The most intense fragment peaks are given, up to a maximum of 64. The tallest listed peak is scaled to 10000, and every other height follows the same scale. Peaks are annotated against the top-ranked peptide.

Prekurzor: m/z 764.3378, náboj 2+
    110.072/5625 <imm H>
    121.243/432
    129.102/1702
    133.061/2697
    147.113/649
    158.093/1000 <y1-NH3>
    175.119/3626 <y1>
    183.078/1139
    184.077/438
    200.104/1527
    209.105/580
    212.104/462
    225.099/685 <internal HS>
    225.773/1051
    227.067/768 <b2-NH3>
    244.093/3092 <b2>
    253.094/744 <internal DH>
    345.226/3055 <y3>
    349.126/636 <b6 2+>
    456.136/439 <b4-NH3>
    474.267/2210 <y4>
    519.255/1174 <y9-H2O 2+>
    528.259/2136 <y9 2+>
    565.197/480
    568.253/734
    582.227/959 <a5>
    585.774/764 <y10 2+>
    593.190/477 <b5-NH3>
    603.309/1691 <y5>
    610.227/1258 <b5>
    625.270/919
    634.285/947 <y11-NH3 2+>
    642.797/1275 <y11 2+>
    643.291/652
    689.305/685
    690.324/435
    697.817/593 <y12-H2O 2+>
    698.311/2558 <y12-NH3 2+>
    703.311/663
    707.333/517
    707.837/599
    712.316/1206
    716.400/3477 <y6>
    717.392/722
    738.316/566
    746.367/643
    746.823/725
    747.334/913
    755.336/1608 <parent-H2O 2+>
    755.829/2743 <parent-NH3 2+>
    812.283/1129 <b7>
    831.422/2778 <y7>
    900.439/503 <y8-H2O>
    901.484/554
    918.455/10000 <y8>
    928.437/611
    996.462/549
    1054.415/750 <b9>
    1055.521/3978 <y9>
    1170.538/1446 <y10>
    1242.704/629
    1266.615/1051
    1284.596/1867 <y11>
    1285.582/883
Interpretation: DQNDHSDLEEGIR
Certainty: 0.99
Modifications: none
Molecular formula: C60H94N20O27
Calculated monoisotopic mass: 1526.6597 Da
Error: +0.9 ppm
Explained intensity: 72%
Backbone bonds with an ion: 10 of 12
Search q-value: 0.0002
Observed mass: 1526.661 Da
Stretches of unproven order: D1-Q2, G11-I12

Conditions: Proteins were subjected to digestion with trypsin. How were the ions fragmented? By HCD.